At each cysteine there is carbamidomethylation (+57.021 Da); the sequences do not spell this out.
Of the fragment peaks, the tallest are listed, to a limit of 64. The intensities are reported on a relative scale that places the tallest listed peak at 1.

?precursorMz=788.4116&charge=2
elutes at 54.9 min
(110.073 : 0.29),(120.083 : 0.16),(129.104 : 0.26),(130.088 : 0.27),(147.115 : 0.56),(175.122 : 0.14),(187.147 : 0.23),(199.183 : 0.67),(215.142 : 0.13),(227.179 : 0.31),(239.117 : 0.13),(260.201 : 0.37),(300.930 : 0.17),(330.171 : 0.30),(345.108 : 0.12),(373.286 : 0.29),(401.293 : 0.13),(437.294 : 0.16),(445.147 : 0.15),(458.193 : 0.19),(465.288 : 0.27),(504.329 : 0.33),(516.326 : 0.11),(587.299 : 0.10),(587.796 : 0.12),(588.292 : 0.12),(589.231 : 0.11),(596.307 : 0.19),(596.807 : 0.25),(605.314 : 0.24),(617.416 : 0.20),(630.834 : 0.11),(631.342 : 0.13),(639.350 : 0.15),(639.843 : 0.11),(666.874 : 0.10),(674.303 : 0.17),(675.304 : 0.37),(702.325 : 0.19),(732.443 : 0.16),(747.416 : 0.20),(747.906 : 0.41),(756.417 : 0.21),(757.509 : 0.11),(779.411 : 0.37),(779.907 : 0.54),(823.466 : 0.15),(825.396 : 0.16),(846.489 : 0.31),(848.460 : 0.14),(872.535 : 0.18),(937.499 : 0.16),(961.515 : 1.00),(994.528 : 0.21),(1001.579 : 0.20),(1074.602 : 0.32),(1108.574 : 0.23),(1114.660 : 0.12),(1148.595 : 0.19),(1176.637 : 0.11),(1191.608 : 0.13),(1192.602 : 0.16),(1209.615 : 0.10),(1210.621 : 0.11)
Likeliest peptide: QDAM[+15.9949]LEDLKDLLR
Confidence: 90%
Also possible: -
PTMs: oxidation on M4 | Elemental formula: C66H114N18O24S | Explained intensity: 16% | Measured neutral mass: 1574.809 Da | Residues the ladder does not order: Q1-D2, A3-M4, L8-K9
Annotation:
175.122 → y1 +R
401.293 → y3 +LL
516.326 → y4 +D
757.509 → y6 +LK
872.535 → y7 +D
1001.579 → y8 +E
1114.660 → y9 +L
666.874 → y11++ +AM[+15.9949]
445.147 → b4-NH3
756.417 → precursor-CH4SO++
779.411 → precursor-H2O++
779.907 → precursor-NH3++

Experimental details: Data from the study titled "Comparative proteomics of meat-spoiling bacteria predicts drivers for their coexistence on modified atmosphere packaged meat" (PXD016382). Sample conditions: material: bacterial cells; medium: meat simulation medium; time: exponential growth phase. Proteins were digested with trypsin. Spectra were recorded on Q Exactive HF-X using HCD fragmentation.